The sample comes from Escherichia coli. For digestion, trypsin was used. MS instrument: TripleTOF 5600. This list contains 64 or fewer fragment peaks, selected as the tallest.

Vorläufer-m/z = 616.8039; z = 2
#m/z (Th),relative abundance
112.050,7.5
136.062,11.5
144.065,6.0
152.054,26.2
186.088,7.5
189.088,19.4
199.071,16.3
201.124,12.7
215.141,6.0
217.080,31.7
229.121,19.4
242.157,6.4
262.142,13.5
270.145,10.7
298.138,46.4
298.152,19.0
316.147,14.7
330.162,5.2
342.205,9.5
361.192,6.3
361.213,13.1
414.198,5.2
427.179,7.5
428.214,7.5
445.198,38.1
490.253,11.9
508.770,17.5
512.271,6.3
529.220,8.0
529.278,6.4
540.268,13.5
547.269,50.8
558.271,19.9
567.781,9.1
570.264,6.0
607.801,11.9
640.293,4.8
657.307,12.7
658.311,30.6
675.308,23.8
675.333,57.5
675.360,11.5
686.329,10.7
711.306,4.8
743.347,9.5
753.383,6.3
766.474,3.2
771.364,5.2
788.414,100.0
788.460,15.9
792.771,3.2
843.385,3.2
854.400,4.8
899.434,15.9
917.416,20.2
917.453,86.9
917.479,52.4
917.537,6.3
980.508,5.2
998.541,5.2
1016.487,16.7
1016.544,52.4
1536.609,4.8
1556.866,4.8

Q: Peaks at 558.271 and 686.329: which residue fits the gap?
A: The residue matching the gap of 128.058 is glutamine (Q), residue mass 128.059.

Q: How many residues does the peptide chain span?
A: Peptide length = 11 residues.

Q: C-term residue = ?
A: It is lysine (K).

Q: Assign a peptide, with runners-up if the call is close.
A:
1. DTVEIQGEVDK: 0.99

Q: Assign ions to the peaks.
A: 262.142 y2 | 361.213 y3 | 490.253 y4 | 547.269 y5 | 675.333 y6 | 788.414 y7 | 917.453 y8 | 1016.544 y9 | 508.770 y9^2 | 217.080 b2 | 316.147 b3 | 445.198 b4 | 558.271 b5 | 686.329 b6 | 743.347 b7 | 657.307 y6-H2O | 658.311 y6-NH3 | 899.434 y8-H2O | 199.071 b2-H2O | 298.138 b3-H2O | 427.179 b4-H2O | 540.268 b5-H2O | 854.400 b8-H2O | 189.088 a2 | 607.801 precursor-H2O^2 | 186.088 internal QG | 201.124 internal TV | 342.205 internal VEI | 414.198 internal QGEV | 428.214 internal EIQG

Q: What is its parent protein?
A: Protein YgiW (ygiW, P0ADU6), residues 103 to 113.

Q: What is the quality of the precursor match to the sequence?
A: The error is 0.0 ppm relative to the theoretical m/z of 616.8039.